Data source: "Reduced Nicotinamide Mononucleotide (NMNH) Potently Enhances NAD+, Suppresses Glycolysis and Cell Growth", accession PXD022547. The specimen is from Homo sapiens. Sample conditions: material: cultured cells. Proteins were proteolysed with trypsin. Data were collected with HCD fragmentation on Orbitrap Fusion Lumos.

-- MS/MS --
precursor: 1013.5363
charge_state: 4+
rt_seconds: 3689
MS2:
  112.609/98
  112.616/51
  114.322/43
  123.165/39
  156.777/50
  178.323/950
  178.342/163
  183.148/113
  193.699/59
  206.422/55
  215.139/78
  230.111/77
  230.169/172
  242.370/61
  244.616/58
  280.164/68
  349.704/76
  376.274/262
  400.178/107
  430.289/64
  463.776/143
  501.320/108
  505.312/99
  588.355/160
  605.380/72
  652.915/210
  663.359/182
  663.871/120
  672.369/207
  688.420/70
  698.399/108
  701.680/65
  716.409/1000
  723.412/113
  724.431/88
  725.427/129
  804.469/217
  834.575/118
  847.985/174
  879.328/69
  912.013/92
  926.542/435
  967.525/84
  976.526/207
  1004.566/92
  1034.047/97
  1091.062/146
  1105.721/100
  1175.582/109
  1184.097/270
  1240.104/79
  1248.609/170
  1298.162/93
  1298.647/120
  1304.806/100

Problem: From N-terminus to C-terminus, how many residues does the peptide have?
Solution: Residues: 32.

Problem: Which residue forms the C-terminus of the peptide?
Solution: Lysine, i.e. K.

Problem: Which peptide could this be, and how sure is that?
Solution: [TMT6plex]-TVASQPISTQTLVEGENDEQSSTDQASAIK[TMT6plex]TK[TMT6plex] - very strong

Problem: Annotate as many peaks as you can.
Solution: y1 at 376.274 | y3 at 834.575 | y6 at 1105.721 | y8 at 1304.806 | y8 2+ at 652.915 | y11 2+ at 804.469 | y12 2+ at 847.985 | y13 2+ at 912.013 | y14 2+ at 976.526 | y15 2+ at 1034.047 | y16 2+ at 1091.062 | y18 2+ at 1184.097 | y19 2+ at 1248.609 | y20 2+ at 1298.162 | b2 at 430.289 | b3 at 501.320 | b4 at 588.355 | b5 at 716.409 | b7 at 926.542 | y14-H2O 2+ at 967.525 | y18-NH3 2+ at 1175.582 | y19-NH3 2+ at 1240.104 | b5-H2O at 698.399 | internal TL at 215.139 | internal TQ at 230.111 | whole tag at 230.169

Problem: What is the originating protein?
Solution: E3 ubiquitin-protein ligase UBR4 (UBR4, Q5T4S7), residues 205 to 236.